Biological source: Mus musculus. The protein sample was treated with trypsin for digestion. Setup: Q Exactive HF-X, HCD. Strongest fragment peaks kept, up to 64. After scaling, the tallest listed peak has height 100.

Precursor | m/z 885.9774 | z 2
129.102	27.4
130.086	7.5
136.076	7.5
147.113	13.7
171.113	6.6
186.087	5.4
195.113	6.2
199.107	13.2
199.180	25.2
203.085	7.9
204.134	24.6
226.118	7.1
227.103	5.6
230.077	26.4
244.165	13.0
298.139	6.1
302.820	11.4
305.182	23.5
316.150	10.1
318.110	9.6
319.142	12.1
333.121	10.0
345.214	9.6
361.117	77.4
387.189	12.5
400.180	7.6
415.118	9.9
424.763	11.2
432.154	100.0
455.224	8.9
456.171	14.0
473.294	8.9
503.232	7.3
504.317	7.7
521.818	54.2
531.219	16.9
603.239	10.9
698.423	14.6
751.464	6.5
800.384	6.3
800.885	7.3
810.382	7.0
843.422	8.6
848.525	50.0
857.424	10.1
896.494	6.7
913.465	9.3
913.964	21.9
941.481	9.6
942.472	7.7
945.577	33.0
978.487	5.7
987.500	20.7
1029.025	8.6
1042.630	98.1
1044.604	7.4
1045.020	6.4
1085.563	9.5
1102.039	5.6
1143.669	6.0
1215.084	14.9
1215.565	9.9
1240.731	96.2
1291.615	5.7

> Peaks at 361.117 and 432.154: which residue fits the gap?
The interval measures 71.037 and matches alanine (A), residue mass 71.037.

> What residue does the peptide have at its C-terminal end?
Lysine (K).

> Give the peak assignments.
432.154 -> b4, 1042.630 -> y10, 1240.731 -> y12, 361.117 -> b3, 521.818 -> y10 2+, 848.525 -> y8, 945.577 -> y9, 129.102 -> y1-H2O, 230.077 -> b2, 531.219 -> b5, 147.113 -> y1, 199.107 -> internal PT, 424.763 -> y8 2+, 333.121 -> a3, 345.214 -> y3, 318.110 -> internal DMA, 473.294 -> y9 2+, 203.085 -> internal MA, 504.317 -> internal PPPVL, 130.086 -> y1-NH3, 171.113 -> internal AV, 751.464 -> y7, 195.113 -> internal PP, 1143.669 -> y11

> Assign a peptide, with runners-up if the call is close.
{"NDMAVPTPPPPPVLPTK": 0.98}

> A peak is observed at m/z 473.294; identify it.
That's y9 2+ at m/z 473.294, in other words the last 9 residues (PPPPVLPTK), charge 2+.

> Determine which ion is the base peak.
The identity of the m/z 432.154 peak is b4: the first 4 residues (NDMA), charge 1+.

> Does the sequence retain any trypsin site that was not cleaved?
Count: 0.